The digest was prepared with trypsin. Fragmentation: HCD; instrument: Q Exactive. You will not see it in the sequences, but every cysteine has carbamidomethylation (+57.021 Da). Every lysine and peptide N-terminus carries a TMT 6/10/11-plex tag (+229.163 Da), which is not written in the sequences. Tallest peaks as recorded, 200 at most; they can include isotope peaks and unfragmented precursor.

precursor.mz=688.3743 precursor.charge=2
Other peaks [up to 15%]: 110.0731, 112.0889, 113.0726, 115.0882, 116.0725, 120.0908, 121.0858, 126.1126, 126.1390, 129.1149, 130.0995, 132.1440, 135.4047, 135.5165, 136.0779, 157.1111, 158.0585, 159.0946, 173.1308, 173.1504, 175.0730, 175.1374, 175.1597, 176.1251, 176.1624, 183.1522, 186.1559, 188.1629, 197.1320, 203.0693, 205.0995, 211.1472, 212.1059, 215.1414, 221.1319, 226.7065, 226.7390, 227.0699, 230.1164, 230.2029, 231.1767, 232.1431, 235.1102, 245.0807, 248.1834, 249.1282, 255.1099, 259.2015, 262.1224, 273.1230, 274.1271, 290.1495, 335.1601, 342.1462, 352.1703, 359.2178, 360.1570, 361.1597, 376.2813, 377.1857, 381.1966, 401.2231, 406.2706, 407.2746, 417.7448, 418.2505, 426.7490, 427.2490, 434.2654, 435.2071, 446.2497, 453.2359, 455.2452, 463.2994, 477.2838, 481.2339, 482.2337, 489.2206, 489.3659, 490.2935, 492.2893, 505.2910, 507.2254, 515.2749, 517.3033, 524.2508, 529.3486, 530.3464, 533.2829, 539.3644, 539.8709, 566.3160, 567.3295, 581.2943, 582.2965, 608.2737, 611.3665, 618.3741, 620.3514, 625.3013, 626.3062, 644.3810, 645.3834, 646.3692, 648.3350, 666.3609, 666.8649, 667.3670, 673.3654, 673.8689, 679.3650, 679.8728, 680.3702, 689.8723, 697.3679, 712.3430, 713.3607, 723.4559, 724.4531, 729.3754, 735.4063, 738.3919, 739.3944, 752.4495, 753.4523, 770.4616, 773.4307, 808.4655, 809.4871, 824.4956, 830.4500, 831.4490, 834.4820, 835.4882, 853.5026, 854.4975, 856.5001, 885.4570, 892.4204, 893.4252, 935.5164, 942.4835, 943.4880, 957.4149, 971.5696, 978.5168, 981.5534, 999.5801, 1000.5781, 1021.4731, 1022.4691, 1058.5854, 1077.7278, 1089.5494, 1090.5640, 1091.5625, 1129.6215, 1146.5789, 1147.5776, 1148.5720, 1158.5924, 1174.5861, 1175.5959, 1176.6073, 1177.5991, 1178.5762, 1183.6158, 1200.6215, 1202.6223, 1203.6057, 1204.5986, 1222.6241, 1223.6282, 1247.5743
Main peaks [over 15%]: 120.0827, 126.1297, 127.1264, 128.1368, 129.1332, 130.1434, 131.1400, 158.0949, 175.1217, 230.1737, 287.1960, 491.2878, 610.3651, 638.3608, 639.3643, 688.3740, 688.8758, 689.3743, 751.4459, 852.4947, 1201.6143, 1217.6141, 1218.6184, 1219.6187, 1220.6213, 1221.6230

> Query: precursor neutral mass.
Taking the proton mass 1.00728 off the m/z and then multiplying by 2 gives 1374.734 Da.

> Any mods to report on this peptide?
None to report.

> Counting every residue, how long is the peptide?
Number of residues: 10.

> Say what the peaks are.
112.0889: imm. R-NH3
120.0827: imm. F
121.0858: imm. F iso1
126.1297: tag reporter
127.1264: tag reporter
128.1368: tag reporter
129.1149: imm. R
129.1332: tag reporter
130.1434: tag reporter
131.1400: tag reporter
132.1440: tag reporter iso1
157.1111: y1-H2O
158.0949: y1-NH3
175.0730: int(SD-CO)
175.1217: y1
176.1251: y1 iso1
197.1320: int(IT-H2O)
203.0693: int(SD)
205.0995: int(FG)
215.1414: int(IT)
221.1319: int(TF-CO)
230.1737: whole tag
231.1767: whole tag iso1
235.1102: int(FS)
249.1282: int(TF)
259.2015: a1
273.1230: y2-NH3
274.1271: y2-NH3 iso1
287.1960: b1
290.1495: y2
352.1703: int(FGF)
360.1570: y3-NH3
361.1597: y3-NH3 iso1
377.1857: y3
406.2706: a2
407.2746: a2 iso1
434.2654: b2
463.2994: a3
491.2878: b3
492.2893: b3 iso1
507.2254: y4-NH3
524.2508: y4
608.2737: y5-NH3
610.3651: a4
611.3665: a4 iso1
620.3514: b4-H2O
625.3013: y5
626.3062: y5 iso1
638.3608: b4
639.3643: b4 iso1
679.3650: prec-H2O^2
679.8728: prec-NH3^2
680.3702: prec-NH3^2 iso1
688.3740: prec^2
688.8758: prec^2 iso1
689.3743: prec^2 iso2
689.8723: prec^2 iso3
723.4559: a5
724.4531: a5 iso1
738.3919: y6
739.3944: y6 iso1
751.4459: b5
752.4495: b5 iso1
753.4523: b5 iso2
824.4956: a6
834.4820: b6-H2O
835.4882: b6-H2O iso1
852.4947: b6
853.5026: b6 iso1
854.4975: b6 iso2
885.4570: y7
942.4835: y8
943.4880: y8 iso1
971.5696: a7
981.5534: b7-H2O
999.5801: b7
1000.5781: b7 iso1
1089.5494: y9
1090.5640: y9 iso1
1091.5625: y9 iso2
1183.6158: b9-H2O
1201.6143: b9
1202.6223: b9 iso1
1203.6057: b9 iso2
1204.5986: b9 iso3

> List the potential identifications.
* GFGFITFSDR, 99%

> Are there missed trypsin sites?
There are none.

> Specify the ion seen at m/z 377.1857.
mz=377.1857; ion=y3; description=the last 3 residues (SDR), charge 1+

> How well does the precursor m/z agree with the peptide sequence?
Calculation gives m/z 688.3640, hence an error of +14.9 ppm.